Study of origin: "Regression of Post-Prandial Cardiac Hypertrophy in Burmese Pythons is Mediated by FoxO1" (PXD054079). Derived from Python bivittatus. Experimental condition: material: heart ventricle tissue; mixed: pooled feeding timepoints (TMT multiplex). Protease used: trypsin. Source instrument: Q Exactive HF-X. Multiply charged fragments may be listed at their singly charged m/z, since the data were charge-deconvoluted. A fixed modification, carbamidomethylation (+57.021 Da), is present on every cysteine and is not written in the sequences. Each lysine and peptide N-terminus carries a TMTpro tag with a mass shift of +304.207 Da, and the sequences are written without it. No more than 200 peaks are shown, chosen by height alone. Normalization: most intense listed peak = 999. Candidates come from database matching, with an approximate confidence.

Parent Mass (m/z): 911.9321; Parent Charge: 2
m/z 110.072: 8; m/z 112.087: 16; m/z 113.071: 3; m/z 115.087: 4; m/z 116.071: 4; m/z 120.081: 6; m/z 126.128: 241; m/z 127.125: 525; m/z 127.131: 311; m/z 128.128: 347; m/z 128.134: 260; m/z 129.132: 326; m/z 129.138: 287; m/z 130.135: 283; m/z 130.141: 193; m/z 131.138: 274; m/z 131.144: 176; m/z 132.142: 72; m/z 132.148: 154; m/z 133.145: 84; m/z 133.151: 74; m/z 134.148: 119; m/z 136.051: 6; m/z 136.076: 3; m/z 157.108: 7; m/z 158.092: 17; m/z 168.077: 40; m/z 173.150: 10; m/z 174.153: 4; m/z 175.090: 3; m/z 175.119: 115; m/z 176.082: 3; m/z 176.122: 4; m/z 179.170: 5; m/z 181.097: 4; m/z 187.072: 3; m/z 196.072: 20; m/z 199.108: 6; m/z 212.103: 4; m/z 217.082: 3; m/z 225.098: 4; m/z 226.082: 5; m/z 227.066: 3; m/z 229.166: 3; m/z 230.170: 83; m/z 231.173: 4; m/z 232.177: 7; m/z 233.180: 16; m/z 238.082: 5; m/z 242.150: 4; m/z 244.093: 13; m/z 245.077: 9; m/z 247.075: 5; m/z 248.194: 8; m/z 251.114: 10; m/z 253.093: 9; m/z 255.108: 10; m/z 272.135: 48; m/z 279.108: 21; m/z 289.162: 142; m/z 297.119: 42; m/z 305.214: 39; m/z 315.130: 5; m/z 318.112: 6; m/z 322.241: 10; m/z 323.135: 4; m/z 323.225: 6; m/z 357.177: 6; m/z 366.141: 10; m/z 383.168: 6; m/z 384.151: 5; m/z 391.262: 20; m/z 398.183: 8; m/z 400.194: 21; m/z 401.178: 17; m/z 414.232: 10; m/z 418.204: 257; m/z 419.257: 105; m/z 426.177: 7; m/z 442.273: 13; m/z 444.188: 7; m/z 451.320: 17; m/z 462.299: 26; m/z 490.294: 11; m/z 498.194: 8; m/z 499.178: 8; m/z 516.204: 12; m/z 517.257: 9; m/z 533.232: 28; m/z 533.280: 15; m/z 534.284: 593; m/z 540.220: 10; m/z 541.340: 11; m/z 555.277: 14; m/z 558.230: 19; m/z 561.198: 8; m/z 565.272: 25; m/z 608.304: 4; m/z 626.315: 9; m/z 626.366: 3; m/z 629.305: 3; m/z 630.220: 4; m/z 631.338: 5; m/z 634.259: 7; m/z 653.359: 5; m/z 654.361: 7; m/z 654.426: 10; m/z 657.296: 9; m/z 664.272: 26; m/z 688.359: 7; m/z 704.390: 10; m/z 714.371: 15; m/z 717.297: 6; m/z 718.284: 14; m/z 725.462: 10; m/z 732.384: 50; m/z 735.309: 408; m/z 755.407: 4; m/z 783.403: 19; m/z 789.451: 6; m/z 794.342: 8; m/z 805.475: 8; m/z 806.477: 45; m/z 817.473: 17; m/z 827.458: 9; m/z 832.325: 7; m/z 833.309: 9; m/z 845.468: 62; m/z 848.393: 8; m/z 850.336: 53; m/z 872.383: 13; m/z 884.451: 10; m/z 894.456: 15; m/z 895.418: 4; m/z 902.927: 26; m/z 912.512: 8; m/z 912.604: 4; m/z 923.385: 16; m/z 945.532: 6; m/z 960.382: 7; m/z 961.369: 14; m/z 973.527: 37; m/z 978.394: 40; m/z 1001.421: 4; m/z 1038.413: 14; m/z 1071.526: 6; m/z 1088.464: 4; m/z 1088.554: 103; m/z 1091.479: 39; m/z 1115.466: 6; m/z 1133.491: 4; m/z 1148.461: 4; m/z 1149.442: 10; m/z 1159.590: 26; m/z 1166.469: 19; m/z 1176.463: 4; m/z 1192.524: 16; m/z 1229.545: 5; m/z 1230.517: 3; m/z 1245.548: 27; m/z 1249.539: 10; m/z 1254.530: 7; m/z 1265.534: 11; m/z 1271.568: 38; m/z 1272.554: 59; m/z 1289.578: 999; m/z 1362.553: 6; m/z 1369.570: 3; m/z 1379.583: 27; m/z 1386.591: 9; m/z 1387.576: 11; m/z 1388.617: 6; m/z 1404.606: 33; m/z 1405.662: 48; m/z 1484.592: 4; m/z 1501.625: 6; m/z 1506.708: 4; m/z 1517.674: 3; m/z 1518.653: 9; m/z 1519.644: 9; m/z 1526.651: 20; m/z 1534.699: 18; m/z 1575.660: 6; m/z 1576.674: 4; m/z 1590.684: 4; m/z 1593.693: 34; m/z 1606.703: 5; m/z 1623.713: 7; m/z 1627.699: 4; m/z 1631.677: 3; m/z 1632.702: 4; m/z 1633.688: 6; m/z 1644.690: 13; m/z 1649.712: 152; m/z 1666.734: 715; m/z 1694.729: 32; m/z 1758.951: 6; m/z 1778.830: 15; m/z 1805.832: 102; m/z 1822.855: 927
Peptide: NDPTLQDAMDENR
Confidence: very high
Calculated mass: 1821.8488 Da; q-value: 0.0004; Protein: Glycophorin-C (LOC103060783, A0A9F2KW16); Species: Python bivittatus; Neutral mass: 1821.850 Da; Residues whose order the peaks leave open: none
Fragment ions: 175.119 y1 +R, 289.162 y2 +N, 418.204 y3 +E, 533.232 y4 +D, 664.272 y5 +M, 735.309 y6 +A, 850.336 y7 +D, 978.394 y8 +Q, 1091.479 y9 +L, 1192.524 y10 +T, 1289.578 y11 +P, 1404.606 y12 +D, 419.257 b1 +N, 534.284 b2 +D, 631.338 b3 +P, 732.384 b4 +T, 845.468 b5 +L, 973.527 b6 +Q, 1088.554 b7 +D, 1159.590 b8 +A, 1405.662 b10 +MD, 1534.699 b11 +E, 157.108 y1-H2O, 158.092 y1-NH3, 272.135 y2-NH3, 400.194 y3-H2O, 401.178 y3-NH3, 516.204 y4-NH3, 717.297 y6-H2O, 718.284 y6-NH3, 832.325 y7-H2O, 833.309 y7-NH3, 960.382 y8-H2O, 961.369 y8-NH3, 1271.568 y11-H2O, 1272.554 y11-NH3, 1386.591 y12-H2O, 1387.576 y12-NH3, 517.257 b2-NH3, 714.371 b4-H2O, 827.458 b5-H2O, 1071.526 b7-NH3, 1517.674 b11-NH3, 391.262 a1, 704.390 a4, 817.473 a5, 945.532 a6, 1506.708 a11, 902.927 prec-H2O 2+, 1822.855 prec, 181.097 int(PT-H2O), 187.072 int(DA), 199.108 int(PT), 217.082 int(DE-CO), 227.066 int(DE-H2O), 242.150 int(LQ), 244.093 int(QD), 245.077 int(DE), 247.075 int(MD), 315.130 int(QDA), 318.112 int(DAM), 357.177 int(LQD), 555.277 int(PTLQD), 626.315 int(PTLQDA), 112.087 immonium R-NH3, 305.214 tag ion, 126.128 reporter, 127.125 reporter, 127.131 reporter, 128.128 reporter, 128.134 reporter, 129.132 reporter, 129.138 reporter, 130.135 reporter, 130.141 reporter, 131.138 reporter, 131.144 reporter, 132.142 reporter, 132.148 reporter, 133.145 reporter, 133.151 reporter, 134.148 reporter, 176.122 y1 iso1